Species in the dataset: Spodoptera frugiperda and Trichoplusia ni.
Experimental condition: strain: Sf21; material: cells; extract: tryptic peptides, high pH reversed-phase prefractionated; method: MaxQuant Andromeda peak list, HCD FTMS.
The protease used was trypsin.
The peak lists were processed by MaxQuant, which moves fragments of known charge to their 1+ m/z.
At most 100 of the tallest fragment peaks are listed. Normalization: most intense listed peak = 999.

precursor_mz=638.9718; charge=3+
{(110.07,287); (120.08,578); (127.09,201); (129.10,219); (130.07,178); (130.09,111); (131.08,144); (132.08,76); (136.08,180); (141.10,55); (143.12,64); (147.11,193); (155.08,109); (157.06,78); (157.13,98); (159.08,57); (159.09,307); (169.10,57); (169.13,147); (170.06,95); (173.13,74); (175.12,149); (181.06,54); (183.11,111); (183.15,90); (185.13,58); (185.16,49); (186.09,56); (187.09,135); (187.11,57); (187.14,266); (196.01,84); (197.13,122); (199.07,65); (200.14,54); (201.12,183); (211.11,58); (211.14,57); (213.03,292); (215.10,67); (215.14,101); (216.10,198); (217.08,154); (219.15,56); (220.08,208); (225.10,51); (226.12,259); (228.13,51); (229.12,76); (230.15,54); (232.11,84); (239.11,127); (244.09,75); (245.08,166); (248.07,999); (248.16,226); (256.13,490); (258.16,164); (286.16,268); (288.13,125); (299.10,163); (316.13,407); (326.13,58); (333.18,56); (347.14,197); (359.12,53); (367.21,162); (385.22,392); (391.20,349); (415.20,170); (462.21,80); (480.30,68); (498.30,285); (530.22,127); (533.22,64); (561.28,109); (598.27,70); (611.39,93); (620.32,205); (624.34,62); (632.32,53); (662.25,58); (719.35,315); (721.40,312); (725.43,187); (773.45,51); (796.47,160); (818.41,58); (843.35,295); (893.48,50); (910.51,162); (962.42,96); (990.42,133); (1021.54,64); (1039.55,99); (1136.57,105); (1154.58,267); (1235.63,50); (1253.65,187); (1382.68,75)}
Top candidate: SC[+57.0215]VWEVDENANILHTK [0.99]
PTMs: carbamidomethylation on C2
Chemical formula: C82H127N23O28S
Calculated mass: 1913.8942 Da
Error: -0.3 ppm
Intensity explained: 37%
Backbone bonds with an ion: 14 of 15
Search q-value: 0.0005
Measured neutral mass: 1913.894 Da
Termini: one end was not made by the enzyme
Matched peaks: 147.11 (y1), 248.16 (y2), 385.22 (y3), 498.30 (y4), 611.39 (y5), 725.43 (y6), 796.47 (y7), 910.51 (y8), 1039.55 (y9), 1154.58 (y10), 1253.65 (y11), 1382.68 (y12), 248.07 (b2), 347.14 (b3), 533.22 (b4), 662.25 (b5), 129.10 (y1-H2O), 130.09 (y1-NH3), 230.15 (y2-H2O), 367.21 (y3-H2O), 480.30 (y4-H2O), 893.48 (y8-NH3), 1021.54 (y9-H2O), 1136.57 (y10-H2O), 1235.63 (y11-H2O), 220.08 (a2), 359.12 (int(DEN)), 415.20 (int(VWE)), 530.22 (int(WEVD)), 110.07 (imm(H)), 159.09 (imm(W))